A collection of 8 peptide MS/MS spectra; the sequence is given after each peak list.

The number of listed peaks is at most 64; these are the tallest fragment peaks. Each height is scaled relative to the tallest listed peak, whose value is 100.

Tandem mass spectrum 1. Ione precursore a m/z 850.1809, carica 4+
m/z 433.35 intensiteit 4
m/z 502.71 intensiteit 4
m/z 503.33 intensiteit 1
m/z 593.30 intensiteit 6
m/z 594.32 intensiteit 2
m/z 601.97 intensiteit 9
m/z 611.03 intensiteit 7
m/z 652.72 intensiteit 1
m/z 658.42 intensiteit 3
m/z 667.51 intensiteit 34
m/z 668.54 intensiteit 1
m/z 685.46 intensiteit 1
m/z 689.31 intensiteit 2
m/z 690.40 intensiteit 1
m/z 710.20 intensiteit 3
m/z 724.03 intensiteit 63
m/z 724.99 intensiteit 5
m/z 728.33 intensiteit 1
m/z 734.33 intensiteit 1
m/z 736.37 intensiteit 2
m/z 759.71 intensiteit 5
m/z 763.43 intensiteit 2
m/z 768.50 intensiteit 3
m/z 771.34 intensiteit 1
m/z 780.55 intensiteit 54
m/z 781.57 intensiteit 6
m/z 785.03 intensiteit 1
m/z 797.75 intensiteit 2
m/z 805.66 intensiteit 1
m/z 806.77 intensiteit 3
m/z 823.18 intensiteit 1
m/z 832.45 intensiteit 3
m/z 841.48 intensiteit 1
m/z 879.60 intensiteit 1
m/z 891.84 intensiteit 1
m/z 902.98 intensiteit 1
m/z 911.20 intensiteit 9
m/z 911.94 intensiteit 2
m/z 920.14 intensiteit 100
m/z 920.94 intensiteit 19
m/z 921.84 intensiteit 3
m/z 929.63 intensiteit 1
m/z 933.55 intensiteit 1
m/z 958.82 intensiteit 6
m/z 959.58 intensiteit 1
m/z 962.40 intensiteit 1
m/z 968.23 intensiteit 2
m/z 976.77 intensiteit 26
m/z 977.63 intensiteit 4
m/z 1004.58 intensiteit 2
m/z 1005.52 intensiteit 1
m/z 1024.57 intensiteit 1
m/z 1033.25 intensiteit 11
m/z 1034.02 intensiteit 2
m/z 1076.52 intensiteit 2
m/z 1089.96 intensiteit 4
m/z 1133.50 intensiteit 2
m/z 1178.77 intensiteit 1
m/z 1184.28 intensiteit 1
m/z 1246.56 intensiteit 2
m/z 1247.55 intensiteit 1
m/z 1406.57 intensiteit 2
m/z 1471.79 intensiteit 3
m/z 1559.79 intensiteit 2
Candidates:
- (+229.16)-VADSSPFASELLIPDDC(+57.02)FVLDNGLC(+57.02)GK(+229.16), probability 0.90
Bonds covered: 7 of 26
Peak identities:
y2: 433.35
b8^2: 502.71
y3: 593.30
y3 isotope: 594.32
b10-18^2 or b4: 601.97
b11^2: 667.51
b12^2: 724.03
b6-18: 768.50
b13^2: 780.55
y14-18^2: 911.20
y14^2: 920.14
y15^2: 976.77
b8: 1004.58
b8 isotope: 1005.52
y16^2: 1033.25
y17^2: 1089.96

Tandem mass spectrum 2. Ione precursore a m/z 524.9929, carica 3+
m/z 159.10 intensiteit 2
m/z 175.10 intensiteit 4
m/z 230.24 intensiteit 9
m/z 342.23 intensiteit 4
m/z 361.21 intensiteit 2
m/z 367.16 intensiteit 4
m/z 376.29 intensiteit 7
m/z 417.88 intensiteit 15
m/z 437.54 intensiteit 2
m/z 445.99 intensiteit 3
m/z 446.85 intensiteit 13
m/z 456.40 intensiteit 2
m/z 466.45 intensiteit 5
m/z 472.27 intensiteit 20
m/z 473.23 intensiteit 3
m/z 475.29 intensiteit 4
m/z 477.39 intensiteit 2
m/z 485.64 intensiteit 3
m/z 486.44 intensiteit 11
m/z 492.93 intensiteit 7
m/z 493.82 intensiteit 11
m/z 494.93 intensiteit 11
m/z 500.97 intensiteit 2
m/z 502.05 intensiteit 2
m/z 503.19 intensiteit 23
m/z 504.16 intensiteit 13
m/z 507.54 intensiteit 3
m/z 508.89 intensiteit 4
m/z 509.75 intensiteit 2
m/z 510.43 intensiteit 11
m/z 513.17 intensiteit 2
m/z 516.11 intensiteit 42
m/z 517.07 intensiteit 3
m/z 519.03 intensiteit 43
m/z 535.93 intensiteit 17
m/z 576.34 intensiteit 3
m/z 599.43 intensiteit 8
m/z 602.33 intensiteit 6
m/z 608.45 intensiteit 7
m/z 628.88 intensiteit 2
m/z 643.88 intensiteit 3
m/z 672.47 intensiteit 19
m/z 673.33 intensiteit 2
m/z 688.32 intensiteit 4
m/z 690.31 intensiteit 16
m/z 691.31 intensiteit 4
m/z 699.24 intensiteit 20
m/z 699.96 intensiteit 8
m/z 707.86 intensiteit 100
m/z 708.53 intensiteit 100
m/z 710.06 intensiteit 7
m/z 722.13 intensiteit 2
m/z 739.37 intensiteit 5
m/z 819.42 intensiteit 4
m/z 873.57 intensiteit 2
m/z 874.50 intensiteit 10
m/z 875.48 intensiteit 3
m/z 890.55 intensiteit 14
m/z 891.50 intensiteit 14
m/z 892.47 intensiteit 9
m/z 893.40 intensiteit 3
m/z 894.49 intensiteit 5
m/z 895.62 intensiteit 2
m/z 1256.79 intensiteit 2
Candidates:
- (+229.16)-GSEVHTK(+229.16)K(+229.16), probability 0.99
Bonds covered: 5 of 7
Peak identities:
y1: 376.29
y3^2: 417.88
a3: 475.29
y4^2: 486.44
b3: 503.19
p-18^3: 519.03
y5^2: 535.93
b7^2: 599.43
b4: 602.33
y7^2: 643.88
b5: 739.37

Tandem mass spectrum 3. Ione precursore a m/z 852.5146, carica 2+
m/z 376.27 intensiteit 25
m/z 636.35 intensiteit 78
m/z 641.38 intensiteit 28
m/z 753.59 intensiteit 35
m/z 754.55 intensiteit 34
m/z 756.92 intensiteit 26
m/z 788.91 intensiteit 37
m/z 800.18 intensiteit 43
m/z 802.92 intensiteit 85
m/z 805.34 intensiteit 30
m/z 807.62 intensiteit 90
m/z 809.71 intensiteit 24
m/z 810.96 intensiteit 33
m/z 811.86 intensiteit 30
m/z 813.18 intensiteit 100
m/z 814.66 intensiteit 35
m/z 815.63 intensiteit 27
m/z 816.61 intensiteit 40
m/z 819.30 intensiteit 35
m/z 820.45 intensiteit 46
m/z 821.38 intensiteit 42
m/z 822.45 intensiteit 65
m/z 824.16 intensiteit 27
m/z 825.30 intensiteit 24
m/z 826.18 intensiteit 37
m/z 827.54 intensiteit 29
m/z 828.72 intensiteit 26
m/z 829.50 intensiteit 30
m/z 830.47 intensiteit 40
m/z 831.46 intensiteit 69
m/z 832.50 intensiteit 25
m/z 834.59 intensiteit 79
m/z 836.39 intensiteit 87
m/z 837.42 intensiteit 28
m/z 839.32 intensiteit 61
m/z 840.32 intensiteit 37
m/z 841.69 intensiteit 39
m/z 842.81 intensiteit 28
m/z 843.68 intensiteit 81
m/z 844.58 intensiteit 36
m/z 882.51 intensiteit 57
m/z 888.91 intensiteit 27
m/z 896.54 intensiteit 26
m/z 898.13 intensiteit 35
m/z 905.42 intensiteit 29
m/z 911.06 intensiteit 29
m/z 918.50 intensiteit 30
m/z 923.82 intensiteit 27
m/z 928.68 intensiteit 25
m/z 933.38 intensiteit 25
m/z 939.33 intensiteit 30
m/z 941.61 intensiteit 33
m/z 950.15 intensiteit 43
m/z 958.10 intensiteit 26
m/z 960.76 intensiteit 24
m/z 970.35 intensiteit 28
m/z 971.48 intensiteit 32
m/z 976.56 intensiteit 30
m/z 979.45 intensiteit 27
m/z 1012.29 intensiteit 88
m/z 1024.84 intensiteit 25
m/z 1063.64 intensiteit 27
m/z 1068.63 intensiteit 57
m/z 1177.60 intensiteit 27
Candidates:
- (+229.16)-AILNLQWPYK(+229.16), probability 0.99
Bonds covered: 5 of 9
Peak identities:
y1: 376.27
y3: 636.35
b4: 641.38
y4: 822.45
p-18^2: 843.68
b6: 882.51
y6: 1063.64
b7: 1068.63
y7: 1177.60

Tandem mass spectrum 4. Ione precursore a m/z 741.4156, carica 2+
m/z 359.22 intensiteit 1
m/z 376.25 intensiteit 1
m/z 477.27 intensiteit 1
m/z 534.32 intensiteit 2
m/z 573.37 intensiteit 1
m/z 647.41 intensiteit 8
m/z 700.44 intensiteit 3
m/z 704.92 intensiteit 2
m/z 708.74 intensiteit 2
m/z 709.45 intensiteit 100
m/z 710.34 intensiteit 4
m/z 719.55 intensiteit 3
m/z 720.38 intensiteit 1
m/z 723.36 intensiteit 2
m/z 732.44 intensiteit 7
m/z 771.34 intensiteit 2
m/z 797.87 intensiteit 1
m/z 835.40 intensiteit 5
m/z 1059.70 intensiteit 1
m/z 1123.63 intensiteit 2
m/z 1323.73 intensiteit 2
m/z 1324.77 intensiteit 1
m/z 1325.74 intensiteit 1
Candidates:
- (+229.16)-ETLM(+15.99)DLGTK(+229.16), probability 0.90
Bonds covered: 5 of 8
Peak identities:
y1: 376.25
y3: 534.32
b3: 573.37
y4: 647.41
b4: 720.38
p-18^2: 732.44
b5: 835.40

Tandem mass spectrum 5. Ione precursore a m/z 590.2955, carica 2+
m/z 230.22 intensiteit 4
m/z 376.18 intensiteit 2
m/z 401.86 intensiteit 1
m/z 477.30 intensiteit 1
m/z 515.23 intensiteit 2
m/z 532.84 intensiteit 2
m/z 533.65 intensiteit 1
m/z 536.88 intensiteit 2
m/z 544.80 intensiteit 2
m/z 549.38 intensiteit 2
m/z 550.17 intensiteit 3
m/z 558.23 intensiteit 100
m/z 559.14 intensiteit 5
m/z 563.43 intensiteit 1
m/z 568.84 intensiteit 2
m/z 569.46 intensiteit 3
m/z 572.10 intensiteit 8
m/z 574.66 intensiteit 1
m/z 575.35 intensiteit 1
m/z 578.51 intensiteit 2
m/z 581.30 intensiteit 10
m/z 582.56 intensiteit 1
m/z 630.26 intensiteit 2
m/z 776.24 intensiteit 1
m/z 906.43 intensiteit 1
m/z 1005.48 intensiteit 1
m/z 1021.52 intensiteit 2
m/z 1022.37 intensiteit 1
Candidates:
- (+229.16)-SSPEEM(+15.99)VR, probability 0.90
Bonds covered: 1 of 7
Peak identities:
y4: 550.17
p-18^2: 581.30

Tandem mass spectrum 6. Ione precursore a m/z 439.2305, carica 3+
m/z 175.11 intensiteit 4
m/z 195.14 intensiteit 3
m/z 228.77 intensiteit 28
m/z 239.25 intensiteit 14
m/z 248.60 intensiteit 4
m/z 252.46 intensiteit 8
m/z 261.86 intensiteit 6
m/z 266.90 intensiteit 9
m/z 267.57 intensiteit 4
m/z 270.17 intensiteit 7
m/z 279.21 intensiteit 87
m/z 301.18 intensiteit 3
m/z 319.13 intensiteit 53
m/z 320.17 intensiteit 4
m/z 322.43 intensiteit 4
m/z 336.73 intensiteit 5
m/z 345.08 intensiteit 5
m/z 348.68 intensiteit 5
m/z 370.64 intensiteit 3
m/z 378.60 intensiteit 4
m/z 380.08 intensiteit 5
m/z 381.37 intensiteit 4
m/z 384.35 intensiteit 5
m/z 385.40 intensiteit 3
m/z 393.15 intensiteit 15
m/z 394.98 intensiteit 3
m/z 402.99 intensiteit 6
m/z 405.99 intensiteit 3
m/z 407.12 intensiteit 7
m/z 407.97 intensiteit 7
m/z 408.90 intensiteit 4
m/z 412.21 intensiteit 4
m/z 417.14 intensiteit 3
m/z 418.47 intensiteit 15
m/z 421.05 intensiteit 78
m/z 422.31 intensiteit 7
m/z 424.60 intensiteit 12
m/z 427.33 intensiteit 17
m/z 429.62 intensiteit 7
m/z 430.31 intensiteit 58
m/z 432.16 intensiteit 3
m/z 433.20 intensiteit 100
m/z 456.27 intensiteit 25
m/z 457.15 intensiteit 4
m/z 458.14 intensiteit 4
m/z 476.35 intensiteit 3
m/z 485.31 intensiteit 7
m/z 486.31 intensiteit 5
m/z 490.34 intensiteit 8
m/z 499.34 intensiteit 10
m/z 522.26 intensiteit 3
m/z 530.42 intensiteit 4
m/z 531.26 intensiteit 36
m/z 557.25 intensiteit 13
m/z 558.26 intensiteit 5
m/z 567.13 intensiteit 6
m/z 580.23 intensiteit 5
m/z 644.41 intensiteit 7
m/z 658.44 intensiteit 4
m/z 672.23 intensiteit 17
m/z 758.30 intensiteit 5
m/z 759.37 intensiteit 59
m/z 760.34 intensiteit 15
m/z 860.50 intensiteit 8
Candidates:
- (+229.16)-DSVLDTHGSR, probability 0.99
Bonds covered: 8 of 9
Peak identities:
y1: 175.11
y4^2: 228.77
y5^2: 279.21
y3-18: 301.18
y3: 319.13
y6^2: 336.73
b1: 345.08
y7^2: 393.15
b2: 432.16
p-18^3: 433.20
y4: 456.27
y4 isotope: 457.15
b7^2: 499.34
b3: 531.26
y5: 557.25
y5 isotope: 558.26
b4: 644.41
y6: 672.23
b5: 759.37
b5 isotope: 760.34
b6: 860.50

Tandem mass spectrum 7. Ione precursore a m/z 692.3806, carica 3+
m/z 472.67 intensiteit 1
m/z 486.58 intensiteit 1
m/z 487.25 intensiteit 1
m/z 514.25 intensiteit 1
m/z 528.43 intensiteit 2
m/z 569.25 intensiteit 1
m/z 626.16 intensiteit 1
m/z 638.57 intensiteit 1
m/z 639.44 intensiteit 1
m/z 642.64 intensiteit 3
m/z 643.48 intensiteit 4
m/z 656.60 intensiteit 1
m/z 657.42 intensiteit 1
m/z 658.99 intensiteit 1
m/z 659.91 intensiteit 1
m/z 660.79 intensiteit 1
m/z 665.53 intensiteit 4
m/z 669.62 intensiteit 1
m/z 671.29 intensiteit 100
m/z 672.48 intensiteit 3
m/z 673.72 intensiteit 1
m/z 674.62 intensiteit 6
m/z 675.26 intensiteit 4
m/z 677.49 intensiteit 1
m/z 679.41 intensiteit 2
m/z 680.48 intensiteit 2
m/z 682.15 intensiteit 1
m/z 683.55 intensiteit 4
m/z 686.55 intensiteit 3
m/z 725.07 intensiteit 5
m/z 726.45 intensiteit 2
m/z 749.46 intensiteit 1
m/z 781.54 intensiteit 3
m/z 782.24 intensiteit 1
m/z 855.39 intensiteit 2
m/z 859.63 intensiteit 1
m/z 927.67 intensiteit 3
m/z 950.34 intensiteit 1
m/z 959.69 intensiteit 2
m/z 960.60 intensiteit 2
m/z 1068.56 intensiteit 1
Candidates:
- (+229.16)-QK(+229.16)AGEM(+15.99)TEVLPNQR, probability 0.90
Bonds covered: 3 of 13
Peak identities:
b8^2: 675.26
p-18^3: 686.55
b9^2: 725.07
b10^2: 781.54

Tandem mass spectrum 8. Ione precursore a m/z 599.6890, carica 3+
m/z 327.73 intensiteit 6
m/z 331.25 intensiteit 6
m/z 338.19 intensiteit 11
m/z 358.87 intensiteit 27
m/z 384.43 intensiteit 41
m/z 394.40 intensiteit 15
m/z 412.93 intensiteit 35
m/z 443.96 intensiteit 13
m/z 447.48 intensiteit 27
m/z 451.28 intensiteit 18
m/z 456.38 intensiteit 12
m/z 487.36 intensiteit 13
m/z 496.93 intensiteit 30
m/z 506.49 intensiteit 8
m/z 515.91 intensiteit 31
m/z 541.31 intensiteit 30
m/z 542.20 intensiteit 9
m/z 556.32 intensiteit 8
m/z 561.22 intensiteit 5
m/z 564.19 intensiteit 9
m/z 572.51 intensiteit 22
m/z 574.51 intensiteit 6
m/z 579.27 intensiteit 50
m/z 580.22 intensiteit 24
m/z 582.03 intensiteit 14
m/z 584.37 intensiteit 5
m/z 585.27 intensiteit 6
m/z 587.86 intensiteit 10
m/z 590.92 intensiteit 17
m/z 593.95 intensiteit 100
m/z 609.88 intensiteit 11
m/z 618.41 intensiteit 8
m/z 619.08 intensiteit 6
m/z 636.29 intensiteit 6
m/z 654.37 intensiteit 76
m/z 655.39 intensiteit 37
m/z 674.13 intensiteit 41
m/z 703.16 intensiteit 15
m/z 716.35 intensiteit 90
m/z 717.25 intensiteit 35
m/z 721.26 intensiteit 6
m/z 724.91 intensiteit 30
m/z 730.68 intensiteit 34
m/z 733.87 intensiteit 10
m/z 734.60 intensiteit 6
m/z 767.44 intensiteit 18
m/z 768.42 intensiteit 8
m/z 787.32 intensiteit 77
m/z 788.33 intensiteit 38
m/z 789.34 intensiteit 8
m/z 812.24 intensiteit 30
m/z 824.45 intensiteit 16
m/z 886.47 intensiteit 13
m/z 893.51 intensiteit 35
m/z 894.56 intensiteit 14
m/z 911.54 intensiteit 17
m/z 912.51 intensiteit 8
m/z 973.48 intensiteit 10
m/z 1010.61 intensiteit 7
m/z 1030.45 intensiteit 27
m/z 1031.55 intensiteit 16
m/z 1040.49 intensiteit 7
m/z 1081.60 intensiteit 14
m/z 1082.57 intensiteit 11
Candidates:
- (+229.16)-TPILLGSVAHQIYR, probability 0.99
Bonds covered: 12 of 13
Peak identities:
b4^2: 327.73
b1: 331.25
y2: 338.19
y5^2: 358.87
y6^2: 394.40
y7^2: 443.96
b7-18^2: 447.48
y3: 451.28
b7^2: 456.38
y8^2: 487.36
b8-18^2: 496.93
y9^2: 515.91
b3: 541.31
b3 isotope: 542.20
y4-18: 561.22
y10^2: 572.51
y4: 579.27
y4 isotope: 580.22
p-18^3: 593.95
b10^2: 609.88
b4-18: 636.29
b4: 654.37
b4 isotope: 655.39
b11^2: 674.13
y5: 716.35
y5 isotope: 717.25
b12^2: 730.68
y13^2: 733.87
b5: 767.44
b5 isotope: 768.42
y6: 787.32
y6 isotope: 788.33
b13^2: 812.24
b6: 824.45
y7: 886.47
b7-18: 893.51
b7-18 isotope: 894.56
b7: 911.54
b7 isotope: 912.51
y8: 973.48
b8: 1010.61
y9: 1030.45
y9 isotope: 1031.55
b9: 1081.60
b9 isotope: 1082.57

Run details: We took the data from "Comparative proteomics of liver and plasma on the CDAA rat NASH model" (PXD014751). Material from Rattus norvegicus was analysed. Recorded for this sample: strain: Han Wistar (RjHan:WI); time: 12 weeks on diet; diet: CDAA and CSAA animals mixed in one TMT plex. The enzyme used for digestion was trypsin. Instrument = Orbitrap Fusion Lumos; fragmentation = CID. Expect fragment mass errors of up to 0.5 m/z.